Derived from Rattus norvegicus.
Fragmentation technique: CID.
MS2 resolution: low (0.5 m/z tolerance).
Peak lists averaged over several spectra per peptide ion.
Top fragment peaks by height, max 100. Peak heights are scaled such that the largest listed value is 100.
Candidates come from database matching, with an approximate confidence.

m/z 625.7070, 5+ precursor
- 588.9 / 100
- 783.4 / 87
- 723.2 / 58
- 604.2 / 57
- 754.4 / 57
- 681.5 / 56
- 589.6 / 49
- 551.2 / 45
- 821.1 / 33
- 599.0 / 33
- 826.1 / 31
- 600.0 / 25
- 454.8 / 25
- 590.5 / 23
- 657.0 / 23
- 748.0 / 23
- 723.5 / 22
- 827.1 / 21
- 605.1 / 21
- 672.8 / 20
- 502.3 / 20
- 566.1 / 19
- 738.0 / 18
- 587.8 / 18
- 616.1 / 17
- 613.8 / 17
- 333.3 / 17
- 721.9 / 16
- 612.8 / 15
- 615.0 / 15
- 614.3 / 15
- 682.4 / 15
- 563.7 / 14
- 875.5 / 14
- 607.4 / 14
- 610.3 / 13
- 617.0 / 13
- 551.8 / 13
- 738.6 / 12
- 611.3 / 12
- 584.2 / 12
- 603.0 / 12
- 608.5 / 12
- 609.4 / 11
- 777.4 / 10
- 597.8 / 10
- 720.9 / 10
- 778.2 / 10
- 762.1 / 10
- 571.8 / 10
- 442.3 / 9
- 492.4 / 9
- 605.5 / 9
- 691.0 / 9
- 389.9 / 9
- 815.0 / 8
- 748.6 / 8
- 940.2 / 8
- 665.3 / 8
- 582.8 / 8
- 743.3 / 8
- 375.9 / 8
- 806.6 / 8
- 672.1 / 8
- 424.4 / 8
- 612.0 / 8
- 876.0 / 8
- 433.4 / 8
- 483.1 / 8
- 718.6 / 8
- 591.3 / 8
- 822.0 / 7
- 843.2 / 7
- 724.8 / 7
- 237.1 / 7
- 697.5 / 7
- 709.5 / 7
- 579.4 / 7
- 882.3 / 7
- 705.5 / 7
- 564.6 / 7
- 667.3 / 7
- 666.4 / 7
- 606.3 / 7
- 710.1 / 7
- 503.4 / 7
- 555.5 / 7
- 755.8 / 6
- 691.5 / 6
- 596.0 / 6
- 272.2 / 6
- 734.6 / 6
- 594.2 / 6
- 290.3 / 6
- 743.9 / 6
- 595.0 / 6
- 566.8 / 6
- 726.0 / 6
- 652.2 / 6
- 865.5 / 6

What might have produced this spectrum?
HVAGHYISPFHDIPLKADC(cam)EEEHGIPR (99%)

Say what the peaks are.
237.1 is b2; 272.2 is y2; 333.3 is b6²⁺; 389.9 is b7²⁺; 442.3 is y4; 502.3 is b5; 503.4 is b5 isotope; 551.2 is y14³⁺; 579.4 is y5; 588.9 is y15³⁺; 665.3 is b6; 681.5 is b12²⁺; 738.0 is b13²⁺; 754.4 is y19³⁺; 783.4 is y20³⁺; 821.1 is y21³⁺; 826.1 is y14²⁺; 865.5 is b8; 940.2 is y16²⁺

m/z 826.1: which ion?
m/z 826.1 is assigned as y14²⁺, that is, the last 14 residues (PLKADCEEEHGIPR), charge 2+.

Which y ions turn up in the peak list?
y2, y4, y5, y14, y15, y16, y19, y20 and y21.

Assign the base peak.
m/z 588.9 is due to y15³⁺, that is, the last 15 residues (IPLKADCEEEHGIPR), charge 3+.

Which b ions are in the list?
b2, b5, b6, b7, b8, b12 and b13.